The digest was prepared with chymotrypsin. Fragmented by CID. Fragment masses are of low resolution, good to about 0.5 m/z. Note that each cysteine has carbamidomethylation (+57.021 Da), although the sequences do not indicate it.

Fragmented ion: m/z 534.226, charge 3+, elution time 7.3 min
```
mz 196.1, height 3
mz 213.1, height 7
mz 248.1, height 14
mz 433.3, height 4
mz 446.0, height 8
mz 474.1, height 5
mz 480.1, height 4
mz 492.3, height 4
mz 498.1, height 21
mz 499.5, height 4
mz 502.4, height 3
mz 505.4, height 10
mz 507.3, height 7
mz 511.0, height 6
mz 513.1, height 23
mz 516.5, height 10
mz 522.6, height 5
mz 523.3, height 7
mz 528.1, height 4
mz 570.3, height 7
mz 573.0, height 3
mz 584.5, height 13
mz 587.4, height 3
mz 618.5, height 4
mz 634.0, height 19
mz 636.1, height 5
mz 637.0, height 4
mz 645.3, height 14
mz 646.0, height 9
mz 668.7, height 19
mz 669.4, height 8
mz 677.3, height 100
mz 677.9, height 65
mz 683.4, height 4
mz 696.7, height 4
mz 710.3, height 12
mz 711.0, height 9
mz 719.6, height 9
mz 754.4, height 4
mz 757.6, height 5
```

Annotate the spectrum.
570.3 = y(4); 683.4 = y(5); 754.4 = y(6); 511.0 = y(8)++; 584.5 = y(9)++; 634.0 = y(10)++; 677.3 = y(11)++; 757.6 = y(12)++; 505.4 = y(12)+++; 248.1 = b(2); 516.5 = b(9)++; 710.3 = b(12)++

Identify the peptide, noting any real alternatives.
#1 SCSVM(+15.99)HEALHNHY (99%)

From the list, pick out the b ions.
b2, b9 and b12.

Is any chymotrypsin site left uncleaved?
No cut occurred after L9, so the count is 1.

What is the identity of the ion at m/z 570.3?
What appears at m/z 570.3 is y(4), namely the last 4 residues (HNHY), charge 1+.

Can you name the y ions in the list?
y4, y5, y6, y8, y9, y10, y11 and y12.